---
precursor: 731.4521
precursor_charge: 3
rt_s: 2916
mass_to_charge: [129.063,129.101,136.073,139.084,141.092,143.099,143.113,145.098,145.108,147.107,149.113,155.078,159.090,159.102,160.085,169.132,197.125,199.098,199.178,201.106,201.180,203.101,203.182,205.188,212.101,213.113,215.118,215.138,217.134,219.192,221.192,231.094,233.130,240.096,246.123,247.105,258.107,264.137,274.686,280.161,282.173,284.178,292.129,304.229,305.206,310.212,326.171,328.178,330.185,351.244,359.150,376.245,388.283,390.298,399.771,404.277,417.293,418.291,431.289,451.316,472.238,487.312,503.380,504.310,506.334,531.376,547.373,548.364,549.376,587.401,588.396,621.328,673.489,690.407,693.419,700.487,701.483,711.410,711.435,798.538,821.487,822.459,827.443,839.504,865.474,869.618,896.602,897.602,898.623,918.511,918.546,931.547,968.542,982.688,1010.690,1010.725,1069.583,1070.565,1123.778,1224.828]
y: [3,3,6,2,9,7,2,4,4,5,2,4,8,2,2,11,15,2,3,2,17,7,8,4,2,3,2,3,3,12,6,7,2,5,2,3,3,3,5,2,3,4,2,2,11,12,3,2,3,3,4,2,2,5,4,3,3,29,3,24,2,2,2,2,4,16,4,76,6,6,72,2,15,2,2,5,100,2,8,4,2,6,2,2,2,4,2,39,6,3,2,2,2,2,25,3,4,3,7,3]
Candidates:
- (+304.21)-ILGIPVIITEQYPK(+304.21): 99%
Chemical formula: C90[13C]14H174N22[15N]2O26 | Error: -4.4 ppm | Explained intensity: 62% | Bond coverage: 13 of 13 | Source protein: Isochorismatase domain-containing protein 1 (Isoc1, Q91V64) | Protein positions: 148-161 | Species: Mus musculus | Precursor neutral mass: 2191.334 Da | Order not fixed by the main ion series: none
Explained peaks: 215.138 -> int(IT) | 240.096 -> int(EQ-H2O) | 258.107 -> int(EQ) | 274.686 -> y2^2 | 292.129 -> int(QY) | 310.212 -> int(IPV) | 390.298 -> a1 | 418.291 -> b1 | 451.316 -> y1 | 472.238 -> int(ITEQ) | 503.380 -> a2 | 531.376 -> b2 | 548.364 -> y2 | 588.396 -> b3 | 673.489 -> a4 | 693.419 -> y3-H2O | 701.483 -> b4 | 711.435 -> y3 | 798.538 -> b5 | 822.459 -> y4-NH3 | 839.504 -> y4 | 897.602 -> b6 | 968.542 -> y5 | 982.688 -> a7 | 1010.690 -> b7 | 1069.583 -> y6 | 1123.778 -> b8 | 1224.828 -> b9

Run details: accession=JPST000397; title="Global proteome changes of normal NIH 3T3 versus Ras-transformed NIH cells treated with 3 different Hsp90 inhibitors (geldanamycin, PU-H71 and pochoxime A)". The sample was taken from Mus musculus. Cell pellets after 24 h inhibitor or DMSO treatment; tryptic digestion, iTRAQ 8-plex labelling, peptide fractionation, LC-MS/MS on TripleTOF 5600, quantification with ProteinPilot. Sample conditions: material: cultured fibroblast cells; time: 24 h treatment; medium: DMEM with 10% fetal bovine serum; mixed in run: normal NIH-3T3 and Ras-transformed NIH-3T3 cells treated with vehicle (DMSO), geldanamycin, PU-H71 or pochoxime A. Digest: trypsin. The measurements were made on TripleTOF 5600.